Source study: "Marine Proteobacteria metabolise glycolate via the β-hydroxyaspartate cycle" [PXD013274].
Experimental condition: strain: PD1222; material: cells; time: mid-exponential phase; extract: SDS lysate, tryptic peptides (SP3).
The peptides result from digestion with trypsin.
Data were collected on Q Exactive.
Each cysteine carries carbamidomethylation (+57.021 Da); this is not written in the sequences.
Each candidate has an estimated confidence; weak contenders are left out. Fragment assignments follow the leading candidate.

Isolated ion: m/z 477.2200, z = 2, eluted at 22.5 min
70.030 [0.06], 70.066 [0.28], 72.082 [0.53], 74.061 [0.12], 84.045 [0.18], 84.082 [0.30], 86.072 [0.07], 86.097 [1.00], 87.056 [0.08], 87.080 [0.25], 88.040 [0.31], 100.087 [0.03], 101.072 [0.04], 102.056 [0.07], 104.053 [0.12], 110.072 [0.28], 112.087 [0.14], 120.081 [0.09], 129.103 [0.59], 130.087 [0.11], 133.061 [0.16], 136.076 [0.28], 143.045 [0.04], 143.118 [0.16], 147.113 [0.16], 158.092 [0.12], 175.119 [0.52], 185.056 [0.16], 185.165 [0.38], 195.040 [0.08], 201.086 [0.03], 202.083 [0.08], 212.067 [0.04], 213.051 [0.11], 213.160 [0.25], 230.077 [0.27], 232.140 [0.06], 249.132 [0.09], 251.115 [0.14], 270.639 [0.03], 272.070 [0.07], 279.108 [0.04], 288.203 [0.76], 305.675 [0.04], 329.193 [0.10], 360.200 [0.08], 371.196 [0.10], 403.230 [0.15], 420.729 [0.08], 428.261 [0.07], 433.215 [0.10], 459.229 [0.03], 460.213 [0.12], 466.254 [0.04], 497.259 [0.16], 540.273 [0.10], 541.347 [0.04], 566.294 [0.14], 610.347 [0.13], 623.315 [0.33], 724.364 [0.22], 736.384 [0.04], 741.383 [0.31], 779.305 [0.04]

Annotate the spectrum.
y1 +R = 175.12, y2 +L = 288.20, y3 +D = 403.23, y4 +Y = 566.29, y5 +G = 623.32, y6 +T = 724.36, b2 +DN = 230.08, y1-NH3 = 158.09, b2-H2O = 212.07, b2-NH3 = 213.05, a1 = 88.04, a2 = 202.08, immonium T = 74.06, immonium L/I = 86.10, immonium N = 87.06, immonium R-NH3 = 112.09, immonium Y = 136.08

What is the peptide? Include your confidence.
DNTGYDLR (secure, 99%)

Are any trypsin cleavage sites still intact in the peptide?
No, none.